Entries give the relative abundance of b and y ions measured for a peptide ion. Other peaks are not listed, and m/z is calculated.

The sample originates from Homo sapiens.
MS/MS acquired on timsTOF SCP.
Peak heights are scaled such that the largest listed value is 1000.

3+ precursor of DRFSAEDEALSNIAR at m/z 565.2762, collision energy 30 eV
1134.506 362 b10;
1021.422 79 b9;
988.506 116 y9;
950.385 153 b8;
873.479 49 y8;
821.342 389 b7;
744.436 158 y7;
706.315 81 b6;
673.399 256 y6;
668.294 416 b12++;
577.273 153 b5;
560.315 1000 y5;
511.215 296 b9++;
506.236 195 b4;
475.696 345 b8++;
473.283 352 y4;
419.204 143 b3;
411.175 202 b7++;
359.240 121 y3;
353.661 271 b6++;
337.203 254 y6++;
272.135 27 b2

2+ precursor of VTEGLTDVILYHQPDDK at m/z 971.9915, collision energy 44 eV
1469.763 375 b13;
1443.711 44 y12;
1342.664 312 y11;
1227.637 405 y10;
1128.568 307 y9;
1015.484 307 y8;
928.499 405 b9;
902.400 273 y7;
815.415 117 b8;
739.337 542 y6;
716.346 371 b7;
602.278 366 y5;
601.319 283 b6;
500.271 708 b5;
474.219 1000 y4;
387.187 254 b4;
262.140 902 y2

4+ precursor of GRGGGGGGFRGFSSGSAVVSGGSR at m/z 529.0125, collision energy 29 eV
1150.550 59 b13;
776.374 131 b18++;
726.840 157 b17++;
691.321 542 b16++;
661.363 673 y7;
562.294 693 y6;
463.226 654 y5;
430.218 1000 b10++;
376.194 726 y4

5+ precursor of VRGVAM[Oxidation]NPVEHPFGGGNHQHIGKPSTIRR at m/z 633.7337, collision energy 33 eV
1069.546 911 b10;
1027.637 388 y9;
931.498 664 y17++;
868.420 627 b17++;
857.964 791 y16++;
841.435 731 b8;
744.382 328 b7;
729.437 492 y6;
646.881 687 y11++;
630.339 948 b6;
603.806 709 b11++;
582.852 933 y10++;
545.352 620 y4;
514.322 649 y9++;
483.304 627 b5;
470.755 657 b9++;
421.221 1000 b8++;
372.695 903 b7++